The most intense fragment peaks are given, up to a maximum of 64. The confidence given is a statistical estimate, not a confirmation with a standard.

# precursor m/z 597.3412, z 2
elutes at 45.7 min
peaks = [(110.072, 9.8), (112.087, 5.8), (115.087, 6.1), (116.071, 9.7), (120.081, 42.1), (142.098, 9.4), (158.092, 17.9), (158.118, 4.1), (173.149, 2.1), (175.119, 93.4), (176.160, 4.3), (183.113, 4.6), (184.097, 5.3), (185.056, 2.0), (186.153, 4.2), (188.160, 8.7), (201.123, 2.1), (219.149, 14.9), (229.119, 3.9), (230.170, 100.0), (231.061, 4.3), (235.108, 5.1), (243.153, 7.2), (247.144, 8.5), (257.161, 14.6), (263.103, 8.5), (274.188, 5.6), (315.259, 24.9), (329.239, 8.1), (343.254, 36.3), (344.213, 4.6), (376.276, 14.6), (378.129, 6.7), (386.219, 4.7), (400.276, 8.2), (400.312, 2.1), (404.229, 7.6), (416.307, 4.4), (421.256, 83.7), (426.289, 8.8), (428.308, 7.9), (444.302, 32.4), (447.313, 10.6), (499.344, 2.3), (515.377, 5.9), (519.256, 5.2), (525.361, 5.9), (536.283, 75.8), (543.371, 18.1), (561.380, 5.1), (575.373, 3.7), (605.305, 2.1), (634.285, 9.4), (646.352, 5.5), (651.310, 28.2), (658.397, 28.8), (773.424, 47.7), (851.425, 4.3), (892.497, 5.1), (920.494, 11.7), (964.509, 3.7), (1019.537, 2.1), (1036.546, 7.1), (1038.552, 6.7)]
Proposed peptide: (tmt)-LTVN(deam)DFVR, 99%
Molecular formula: C51[13C]4H89N12[15N]O16
Theoretical neutral mass: 1192.6655 Da
Share of listed intensity explained: 82%
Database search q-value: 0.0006
Residues the ladder does not order: none
Explained peaks: 175.119 y1, 274.188 y2, 421.256 y3, 536.283 y4, 651.310 y5, 851.425 y7, 343.254 b1, 444.302 b2, 543.371 b3, 658.397 b4, 773.424 b5, 920.494 b6, 158.092 y1-NH3, 257.161 y2-NH3, 404.229 y3-NH3, 519.256 y4-NH3, 634.285 y5-NH3, 426.289 b2-H2O, 525.361 b3-H2O, 315.259 a1, 416.307 a2, 515.377 a3, 892.497 a6, 183.113 internal TV-H2O, 201.123 internal TV, 219.149 internal FV-CO, 231.061 internal N(deam)D, 235.108 internal DF-CO, 247.144 internal FV, 263.103 internal DF, 378.129 internal N(deam)DF, 112.087 imm R-NH3, 120.081 imm F, 230.170 intact tag

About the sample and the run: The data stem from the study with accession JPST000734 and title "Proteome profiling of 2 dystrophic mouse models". Taxon: Mus musculus. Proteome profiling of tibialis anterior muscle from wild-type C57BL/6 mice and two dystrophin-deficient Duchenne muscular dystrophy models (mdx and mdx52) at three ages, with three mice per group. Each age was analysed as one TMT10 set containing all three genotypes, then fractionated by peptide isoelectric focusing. The sample: strain: C57BL/6 background; material: tibialis anterior muscle; health: mixed: healthy and Duchenne muscular dystrophy models; time: 80 weeks of age; multiplexed genotypes: wild type, mdx, mdx52 (3 mice each); fraction: IEF fraction 18. Proteins were digested with trypsin. Peptides were fragmented with HCD and the spectra were recorded on Q Exactive.